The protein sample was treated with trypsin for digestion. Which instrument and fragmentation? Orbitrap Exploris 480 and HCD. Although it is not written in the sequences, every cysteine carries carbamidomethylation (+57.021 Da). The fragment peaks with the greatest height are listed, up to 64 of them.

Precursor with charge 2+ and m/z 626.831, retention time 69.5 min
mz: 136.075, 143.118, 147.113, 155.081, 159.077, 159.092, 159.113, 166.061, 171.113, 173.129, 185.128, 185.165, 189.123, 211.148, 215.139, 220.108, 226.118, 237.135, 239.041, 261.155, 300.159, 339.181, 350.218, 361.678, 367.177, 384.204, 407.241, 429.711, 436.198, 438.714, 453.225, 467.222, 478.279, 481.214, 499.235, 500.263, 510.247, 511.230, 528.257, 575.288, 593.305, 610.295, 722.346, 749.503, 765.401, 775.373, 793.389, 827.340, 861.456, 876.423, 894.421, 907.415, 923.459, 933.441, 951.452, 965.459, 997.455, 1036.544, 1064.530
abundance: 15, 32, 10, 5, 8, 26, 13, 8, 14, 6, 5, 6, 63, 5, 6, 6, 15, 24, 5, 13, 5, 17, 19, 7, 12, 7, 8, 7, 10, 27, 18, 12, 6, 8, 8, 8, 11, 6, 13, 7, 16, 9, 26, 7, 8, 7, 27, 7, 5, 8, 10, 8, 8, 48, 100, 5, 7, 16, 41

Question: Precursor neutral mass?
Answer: 1251.647 Da. Working: subtract the proton mass 1.00728 from the m/z, then multiply by 2.

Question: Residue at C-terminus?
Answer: Alanine (A)

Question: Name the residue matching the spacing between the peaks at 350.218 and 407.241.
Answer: The gap equals 57.023 and corresponds to glycine (G), which has a residue mass of 57.021.

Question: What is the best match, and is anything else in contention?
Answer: VHIGADEATGLVA [confident, 99%]

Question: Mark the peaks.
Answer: {"y2": 189.123, "y8": 775.373, "b2": 237.135, "b3": 350.218, "b4": 407.241, "b5": 478.279, "b6": 593.305, "b7": 722.346, "b7(2+)": 361.678, "b8": 793.389, "b9": 894.421, "b10": 951.452, "b11": 1064.530, "y2-H2O": 171.113, "b6-H2O": 575.288, "b9-H2O": 876.423, "b9-H2O(2+)": 438.714, "b10-H2O": 933.441, "b10-H2O(2+)": 467.222, "a10": 923.459, "a11": 1036.544, "int TG": 159.077}